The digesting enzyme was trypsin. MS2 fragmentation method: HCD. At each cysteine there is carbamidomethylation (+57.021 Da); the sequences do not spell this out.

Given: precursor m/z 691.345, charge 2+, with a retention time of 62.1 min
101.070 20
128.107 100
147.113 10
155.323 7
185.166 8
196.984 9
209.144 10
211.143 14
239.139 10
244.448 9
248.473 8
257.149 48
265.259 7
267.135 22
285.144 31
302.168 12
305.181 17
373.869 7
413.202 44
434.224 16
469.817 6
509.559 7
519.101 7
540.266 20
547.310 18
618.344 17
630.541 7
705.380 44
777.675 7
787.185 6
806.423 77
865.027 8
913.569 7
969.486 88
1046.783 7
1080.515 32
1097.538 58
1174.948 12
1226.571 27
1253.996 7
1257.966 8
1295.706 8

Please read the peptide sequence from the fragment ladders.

The neutral mass calculated from the precursor m/z 691.345 and charge 2+ is 1380.675 Da.

Reading from the C-terminal end, the y series starts at water plus a proton (19.018):
y1 147.113: +128.095 = K
y3 305.181: +158.068 = a gap consistent with A + S, or G + T
y4 434.224: +129.043 = E
y5 547.310: +113.086 = L/I
y6 618.344: +71.034 = A
y7 705.380: +87.036 = S
y8 806.423: +101.043 = T
y9 969.486: +163.063 = Y
y10 1097.538: +128.052 = Q
Going from the last y ion to the whole peptide (MH+): 284.14 = a gap consistent with F + H, or Q + R

Here is the b series, read from the N-terminus and starting from a proton (1.007):
b2 285.144: +284.137 = a gap consistent with F + H
b3 413.202: +128.058 = Q

That gives [284.137 Da]QYTSALE[158.068 Da]K; these steps do not settle the rest. Read L as L or I.

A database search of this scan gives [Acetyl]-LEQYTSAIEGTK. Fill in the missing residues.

284.137: [Acetyl]-LE, 284.137 by calculation
158.068: GT, 158.069 by calculation
The peptide's calculated mass is 1380.677 Da.

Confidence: high
Explained peaks: 147.113: y1; 305.181: y3; 434.224: y4; 547.310: y5; 618.344: y6; 705.380: y7; 806.423: y8; 969.486: y9; 1097.538: y10; 285.144: b2; 413.202: b3; 1080.515: y10-17; 540.266: y10-18^2; 267.135: b2-18; 128.107: a1; 257.149: a2; 101.070: imm Q